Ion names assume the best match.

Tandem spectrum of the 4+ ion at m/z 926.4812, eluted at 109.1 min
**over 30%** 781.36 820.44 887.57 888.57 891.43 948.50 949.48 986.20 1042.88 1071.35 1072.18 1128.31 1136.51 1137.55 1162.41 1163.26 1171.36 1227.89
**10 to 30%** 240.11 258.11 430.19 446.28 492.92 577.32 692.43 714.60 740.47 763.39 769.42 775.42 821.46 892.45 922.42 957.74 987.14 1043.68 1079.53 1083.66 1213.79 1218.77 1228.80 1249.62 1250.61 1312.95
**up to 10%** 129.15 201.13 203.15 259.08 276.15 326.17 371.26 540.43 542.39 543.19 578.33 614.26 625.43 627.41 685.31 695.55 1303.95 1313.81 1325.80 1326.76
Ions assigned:
m/z 1136.51: y12
m/z 1071.35: b19^2+
m/z 948.50: y10
m/z 887.57: b7
m/z 820.44: y8
m/z 1137.55: y12 13C
m/z 1042.88: b18^2+ or b30^3+
m/z 1171.36: b21^2+
m/z 986.20: b17^2+
m/z 888.57: b7 13C
m/z 949.48: y10 13C
m/z 781.36: b21^3+
m/z 1227.89: b22^2+
m/z 891.43: y9
m/z 1079.53: y11
m/z 821.46: y8 13C
m/z 577.32: y5
m/z 1249.62: y13
m/z 1218.77: b22-18^2+
m/z 957.74: b16^2+
m/z 1250.61: y13 13C
m/z 446.28: y4
m/z 1083.66: b9
m/z 1312.95: b24^2+
m/z 740.47: b6
m/z 763.39: y7
m/z 258.11: y2-18
m/z 692.43: y6
m/z 892.45: y9 13C
m/z 714.60: b19^3+
m/z 492.92: b8^2+
m/z 695.55: b18^3+
m/z 1325.80: b11
m/z 627.41: b5
m/z 276.15: y2
m/z 542.39: b9^2+
m/z 1326.76: b11 13C
m/z 540.43: y11^2+
m/z 129.15: y1-18
m/z 1303.95: b24-18^2+
m/z 578.33: y5 13C
m/z 625.43: y13^2+
m/z 201.13: a2
m/z 371.26: y3-18
ID: VERLELFPVELEKDSEGLGISIIGMGAGADMGLEK
How sure: 0.99
Formula: C162H268N40O54S2; Error: +1.6 ppm; Matched intensity: 73%; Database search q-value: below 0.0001; Taxon: Mus musculus; Observed mass: 3701.896 Da; Order not shown by the fragments: V1-E5, E10-L11, E12-E16, I20-S21, G32-L33, E34-K35

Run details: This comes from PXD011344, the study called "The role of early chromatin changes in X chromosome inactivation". Organism of origin: Mus musculus. The sample: strain: TX1072 female embryonic stem cell line or derived clone; material: embryonic stem cell nuclear extract; extract: anti-FLAG immunoprecipitation, on-bead digest. The sample was digested using trypsin. Instrument used: Orbitrap Fusion. Fragmentation used: HCD. MS2 resolution: low (0.5 m/z tolerance).